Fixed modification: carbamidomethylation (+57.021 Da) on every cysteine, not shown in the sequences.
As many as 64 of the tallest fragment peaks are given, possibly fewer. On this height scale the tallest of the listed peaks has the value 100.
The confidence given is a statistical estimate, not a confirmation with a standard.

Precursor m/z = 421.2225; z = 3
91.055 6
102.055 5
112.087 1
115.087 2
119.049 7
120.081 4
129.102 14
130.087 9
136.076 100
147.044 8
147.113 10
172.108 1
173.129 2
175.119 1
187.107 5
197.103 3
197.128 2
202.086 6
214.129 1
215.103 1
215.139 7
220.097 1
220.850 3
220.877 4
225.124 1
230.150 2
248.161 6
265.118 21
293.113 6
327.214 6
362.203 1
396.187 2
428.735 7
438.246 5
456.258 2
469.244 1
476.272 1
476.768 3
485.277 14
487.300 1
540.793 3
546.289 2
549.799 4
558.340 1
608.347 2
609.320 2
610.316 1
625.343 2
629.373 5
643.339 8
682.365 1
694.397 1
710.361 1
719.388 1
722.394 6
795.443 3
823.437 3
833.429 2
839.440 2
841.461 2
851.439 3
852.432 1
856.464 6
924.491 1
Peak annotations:
147.113,y1 +K
248.161,y2 +T
362.203,y3 +N
225.124,y4 2+ +S
546.289,y5 +P
643.339,y6 +P
856.464,y8 +GR
428.735,y8 2+
485.277,y9 2+ +L
549.799,y10 2+ +E
293.113,b2 +YE
129.102,y1-H2O
130.087,y1-NH3
230.150,y2-H2O
839.440,y8-NH3
476.272,y9-H2O 2+
476.768,y9-NH3 2+
540.793,y10-H2O 2+
265.118,a2
214.129,internal GR
327.214,internal LGR
396.187,internal PPSN
438.246,internal RPPS
456.258,internal ELGR
102.055,imm. E
112.087,imm. R-NH3
136.076,imm. Y
Top candidate: YELGRPPSNTK
ID confidence: 0.99
Next best: none in contention
Monoisotopic mass: 1260.6463 Da | Intensity explained: 70% | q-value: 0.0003 | Protein match: 40S ribosomal protein S8 (PF3D7_1408600, Q8IM10) | Species: Plasmodium falciparum | Order not shown by the fragments: G4-R5

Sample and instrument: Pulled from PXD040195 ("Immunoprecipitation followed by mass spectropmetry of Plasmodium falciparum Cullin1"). Species of origin: Plasmodium falciparum 3D7. The sample: material: parasite lysate (asexual erythrocytic stages); genotype: GFP-expressing control; treatment: GFP-Trap immunoprecipitation; time: asynchronous culture; medium: RPMI 1640-albumax with human erythrocytes; extract: GFP-Trap eluate, in-gel tryptic digest. Peptides were produced with trypsin as the protease. Note that the data were acquired on Q Exactive HF with HCD fragmentation.